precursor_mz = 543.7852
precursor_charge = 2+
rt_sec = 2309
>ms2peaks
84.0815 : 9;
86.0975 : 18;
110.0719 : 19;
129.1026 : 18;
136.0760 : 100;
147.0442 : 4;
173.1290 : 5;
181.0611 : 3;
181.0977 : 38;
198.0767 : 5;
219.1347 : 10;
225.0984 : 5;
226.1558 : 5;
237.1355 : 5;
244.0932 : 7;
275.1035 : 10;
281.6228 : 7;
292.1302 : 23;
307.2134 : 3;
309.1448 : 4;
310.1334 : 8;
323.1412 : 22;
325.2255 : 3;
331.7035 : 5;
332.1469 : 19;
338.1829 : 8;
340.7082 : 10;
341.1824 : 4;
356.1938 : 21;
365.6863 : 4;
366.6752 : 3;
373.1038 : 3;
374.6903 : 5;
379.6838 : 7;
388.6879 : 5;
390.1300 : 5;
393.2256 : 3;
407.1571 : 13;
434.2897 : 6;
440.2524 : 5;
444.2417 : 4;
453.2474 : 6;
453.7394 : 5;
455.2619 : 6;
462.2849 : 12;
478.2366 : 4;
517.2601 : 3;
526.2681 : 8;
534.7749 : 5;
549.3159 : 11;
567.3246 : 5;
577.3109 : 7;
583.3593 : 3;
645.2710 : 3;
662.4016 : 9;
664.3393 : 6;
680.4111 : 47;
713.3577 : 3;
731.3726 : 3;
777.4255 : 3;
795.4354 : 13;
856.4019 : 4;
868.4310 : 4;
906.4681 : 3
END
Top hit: YQDPKVHSI, firm, 99%
Formula: C49H75N13O15 | Matched intensity: 67% | Backbone bonds with an ion: 7 of 8 | Source protein: Plexin-B1 (PLXNB1, O43157) | Protein positions: 1159-1167 | Residues whose order the peaks leave open: Y1-Q2
Annotated peaks: 84.0815 (K-NH3 immonium); 86.0975 (L/I immonium); 110.0719 (H immonium); 136.0760 (Y immonium); 219.1347 (y2); 225.0984 (internal HS); 226.1558 (internal PK); 237.1355 (internal VH); 244.0932 (internal QD); 275.1035 (b2-NH3); 292.1302 (b2); 325.2255 (internal PKV); 331.7035 (y6-H2O 2+); 338.1829 (y3-H2O); 340.7082 (y6 2+); 341.1824 (internal DPK); 356.1938 (y3); 390.1300 (b3-NH3); 407.1571 (b3); 440.2524 (internal DPKV); 453.2474 (y8-H2O 2+); 453.7394 (y8-NH3 2+); 455.2619 (y4); 462.2849 (internal PKVH); 478.2366 (b8 2+); 534.7749 (precursor-H2O 2+); 549.3159 (internal PKVHS); 583.3593 (y5); 662.4016 (y6-H2O); 680.4111 (y6); 713.3577 (b6-H2O); 731.3726 (b6); 777.4255 (y7-H2O); 795.4354 (y7); 868.4310 (b7); 906.4681 (y8-NH3)

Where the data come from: Species of origin: Homo sapiens. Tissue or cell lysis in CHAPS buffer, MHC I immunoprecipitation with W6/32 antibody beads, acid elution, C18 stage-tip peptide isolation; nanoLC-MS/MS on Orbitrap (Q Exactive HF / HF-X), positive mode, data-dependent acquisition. The sample: extract: MHC class I immunoprecipitated peptides. Sample preparation did not include digestion with a protease.